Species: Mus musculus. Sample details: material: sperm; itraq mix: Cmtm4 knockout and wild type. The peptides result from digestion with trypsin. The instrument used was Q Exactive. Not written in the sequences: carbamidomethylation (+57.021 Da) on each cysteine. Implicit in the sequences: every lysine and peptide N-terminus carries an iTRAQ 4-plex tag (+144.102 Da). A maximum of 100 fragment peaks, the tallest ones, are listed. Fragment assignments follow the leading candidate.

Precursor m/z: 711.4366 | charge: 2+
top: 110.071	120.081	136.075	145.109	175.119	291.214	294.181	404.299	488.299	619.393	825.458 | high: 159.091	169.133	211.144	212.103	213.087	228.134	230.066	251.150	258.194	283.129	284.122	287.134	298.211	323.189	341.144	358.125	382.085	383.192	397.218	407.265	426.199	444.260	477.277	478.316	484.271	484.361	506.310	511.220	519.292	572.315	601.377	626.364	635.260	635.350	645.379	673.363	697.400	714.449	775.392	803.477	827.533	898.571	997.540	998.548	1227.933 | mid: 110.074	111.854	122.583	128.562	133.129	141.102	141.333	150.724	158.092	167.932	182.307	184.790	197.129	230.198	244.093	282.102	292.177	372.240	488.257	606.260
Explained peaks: 291.21 y1; 258.19 b1; 506.31 b3; 619.39 b4; 803.48 b6; 488.30 b3-H2O; 601.38 b4-H2O; 230.20 a1; 478.32 a3; 120.08 imm(F); 145.11 intact tag
Shortlist:
1. IFTLPSVTAGK: 55%
Measured neutral mass: 1420.859 Da